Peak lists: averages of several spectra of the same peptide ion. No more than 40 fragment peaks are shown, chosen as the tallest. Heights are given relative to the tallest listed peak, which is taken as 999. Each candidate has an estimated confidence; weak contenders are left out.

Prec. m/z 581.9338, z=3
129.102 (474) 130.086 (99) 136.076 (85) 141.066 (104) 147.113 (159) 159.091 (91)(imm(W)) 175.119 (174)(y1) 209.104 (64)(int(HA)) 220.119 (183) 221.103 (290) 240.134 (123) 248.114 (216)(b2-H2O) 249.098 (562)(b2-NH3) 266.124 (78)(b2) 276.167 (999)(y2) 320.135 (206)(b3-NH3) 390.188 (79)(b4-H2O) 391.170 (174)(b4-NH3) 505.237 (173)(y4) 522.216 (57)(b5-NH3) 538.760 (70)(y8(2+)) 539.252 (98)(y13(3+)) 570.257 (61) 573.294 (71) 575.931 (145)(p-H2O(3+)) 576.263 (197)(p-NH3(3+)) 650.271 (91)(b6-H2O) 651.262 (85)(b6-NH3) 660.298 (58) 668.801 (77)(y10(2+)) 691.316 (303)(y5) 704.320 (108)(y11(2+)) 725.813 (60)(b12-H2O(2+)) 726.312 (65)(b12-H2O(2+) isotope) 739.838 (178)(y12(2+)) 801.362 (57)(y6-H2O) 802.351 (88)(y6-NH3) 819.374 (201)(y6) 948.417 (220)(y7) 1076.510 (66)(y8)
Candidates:
#1 QHAAMEKEQWNDTR - near certain
Modifications: none; Formula: C72H110N24O25S; Monoisotopic mass: 1742.7795 Da; Explained intensity: 74%; Bond coverage: 11 of 13; From protein: UPF0482 protein YnfB (ynfB, P76170); Position in protein: 45-58; Taxon: Escherichia coli

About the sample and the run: Sample from Escherichia coli. MS2 fragmentation method: HCD.